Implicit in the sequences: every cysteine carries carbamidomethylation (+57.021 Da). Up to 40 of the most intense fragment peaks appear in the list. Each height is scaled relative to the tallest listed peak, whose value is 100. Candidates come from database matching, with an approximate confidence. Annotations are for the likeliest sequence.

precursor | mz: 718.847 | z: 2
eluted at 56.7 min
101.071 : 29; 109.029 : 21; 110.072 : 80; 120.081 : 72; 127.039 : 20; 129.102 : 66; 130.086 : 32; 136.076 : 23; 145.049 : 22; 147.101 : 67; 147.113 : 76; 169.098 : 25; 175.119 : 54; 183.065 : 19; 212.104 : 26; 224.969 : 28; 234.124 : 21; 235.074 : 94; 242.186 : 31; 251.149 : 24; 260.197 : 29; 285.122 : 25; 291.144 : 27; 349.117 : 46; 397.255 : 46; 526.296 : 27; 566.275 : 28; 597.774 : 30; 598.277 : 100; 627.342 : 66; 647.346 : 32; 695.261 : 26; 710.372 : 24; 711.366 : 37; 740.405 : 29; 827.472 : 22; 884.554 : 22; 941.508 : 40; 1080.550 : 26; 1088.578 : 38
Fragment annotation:
m/z 147.113: y1
m/z 260.197: y2
m/z 397.255: y3
m/z 526.296: y4
m/z 627.342: y5
m/z 827.472: y7
m/z 941.508: y8
m/z 1088.578: y9
m/z 235.074: b2
m/z 349.117: b3
m/z 129.102: y1-H2O
m/z 130.086: y1-NH3
m/z 242.186: y2-H2O
m/z 251.149: internal HL
m/z 110.072: H immonium
m/z 120.081: F immonium
Peptide call: M(+15.99)SNFNSITEHLK [firm, 99%]
Modifications: oxidation on M1
Formula: C61H97N17O21S
Explained intensity: 51%
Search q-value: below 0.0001
Order taken from the database: M1-S2, S6-I7

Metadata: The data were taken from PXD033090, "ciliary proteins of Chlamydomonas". Species sampled: Chlamydomonas reinhardtii. Sample details: strain: 21gr (CC-1690, mt+); genotype: wild type; material: cilia. The proteins underwent trypsin digestion. Acquired on Q Exactive HF with HCD.